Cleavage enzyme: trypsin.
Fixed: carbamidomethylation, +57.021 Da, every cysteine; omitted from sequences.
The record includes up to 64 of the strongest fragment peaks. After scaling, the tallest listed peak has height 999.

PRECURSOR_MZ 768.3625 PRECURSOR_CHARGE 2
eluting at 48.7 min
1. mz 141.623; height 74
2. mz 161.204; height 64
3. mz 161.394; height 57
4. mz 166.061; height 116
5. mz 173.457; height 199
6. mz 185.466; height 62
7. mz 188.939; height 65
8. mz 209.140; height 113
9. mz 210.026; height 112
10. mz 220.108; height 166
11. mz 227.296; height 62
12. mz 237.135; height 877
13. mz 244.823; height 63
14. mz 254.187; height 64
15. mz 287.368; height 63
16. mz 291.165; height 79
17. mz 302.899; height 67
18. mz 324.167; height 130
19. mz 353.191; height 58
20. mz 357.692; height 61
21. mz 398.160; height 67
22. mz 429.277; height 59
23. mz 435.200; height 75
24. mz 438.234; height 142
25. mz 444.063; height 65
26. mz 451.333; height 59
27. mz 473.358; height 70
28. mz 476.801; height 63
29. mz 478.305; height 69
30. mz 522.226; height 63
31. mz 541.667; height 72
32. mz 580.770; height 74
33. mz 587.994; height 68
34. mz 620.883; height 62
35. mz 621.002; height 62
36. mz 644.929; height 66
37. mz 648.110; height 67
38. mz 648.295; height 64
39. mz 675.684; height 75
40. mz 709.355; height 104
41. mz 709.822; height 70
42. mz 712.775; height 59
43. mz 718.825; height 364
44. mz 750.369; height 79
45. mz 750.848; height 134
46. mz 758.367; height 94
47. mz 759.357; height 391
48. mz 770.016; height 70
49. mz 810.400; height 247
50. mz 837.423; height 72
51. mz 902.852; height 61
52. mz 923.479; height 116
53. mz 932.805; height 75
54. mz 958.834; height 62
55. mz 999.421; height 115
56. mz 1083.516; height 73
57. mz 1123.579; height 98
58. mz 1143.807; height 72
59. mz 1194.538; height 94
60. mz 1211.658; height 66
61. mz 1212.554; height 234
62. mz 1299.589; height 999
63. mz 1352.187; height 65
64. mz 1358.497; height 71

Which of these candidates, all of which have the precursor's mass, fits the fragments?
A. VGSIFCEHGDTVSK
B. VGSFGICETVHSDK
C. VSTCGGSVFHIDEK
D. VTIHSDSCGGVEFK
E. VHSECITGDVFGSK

Pick E, VHSECITGDVFGSK. Matched ions (b and y): 1 for A, 1 for B, 1 for C, 1 for D and 12 for E.

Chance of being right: 99%
Explained peaks: a2 (209.140), b2 (237.135), y3 (291.165), b3 (324.167), b4-H2O (435.200), y4 (438.234), y7 (709.355), y13-H2O^2+ (709.822), y13^2+ (718.825), precursor-H2O^2+ (759.357), y8 (810.400), y9 (923.479), b9 (999.421), y10 (1083.516), y11-H2O (1194.538), y11 (1212.554), y12 (1299.589)